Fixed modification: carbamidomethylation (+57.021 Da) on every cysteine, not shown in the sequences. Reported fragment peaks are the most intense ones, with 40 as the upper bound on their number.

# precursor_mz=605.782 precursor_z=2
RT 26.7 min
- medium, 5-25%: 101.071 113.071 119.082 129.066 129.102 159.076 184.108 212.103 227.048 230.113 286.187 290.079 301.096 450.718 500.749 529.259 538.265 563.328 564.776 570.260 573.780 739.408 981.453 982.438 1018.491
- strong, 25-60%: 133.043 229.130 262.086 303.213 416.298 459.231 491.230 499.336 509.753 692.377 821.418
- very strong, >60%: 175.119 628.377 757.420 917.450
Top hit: AGTCEEM[Oxidation]IKR
Confidence in the match: weak
Other possibilities: AGTCEEM[Oxidation]LKR [weak]
Mass alone cannot separate the I and L versions.
Observed mass: 1209.549 Da
Identified fragments (top candidate):
175.119: y1
628.377: y5-CH4SO
757.420: y6-CH4SO
917.450: y7-CH4SO
133.043: immonium C(cam)
821.418: y6
303.213: y2
499.336: y4-CH4SO
692.377: y5
459.231: y7-CH4SO^2
491.230: y7^2
416.298: y3
981.453: y7
230.113: b3
573.780: precursor-CH4SO^2
101.071: a2
563.328: y4
129.066: b2
538.265: y9-CH4SO^2
212.103: b3-H2O
570.260: y9^2
286.187: y2-NH3

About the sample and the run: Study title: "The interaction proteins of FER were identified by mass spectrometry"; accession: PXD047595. The sample is from Arabidopsis thaliana. Protease: trypsin. The instrument was Q Exactive Plus, and the fragmentation method was HCD.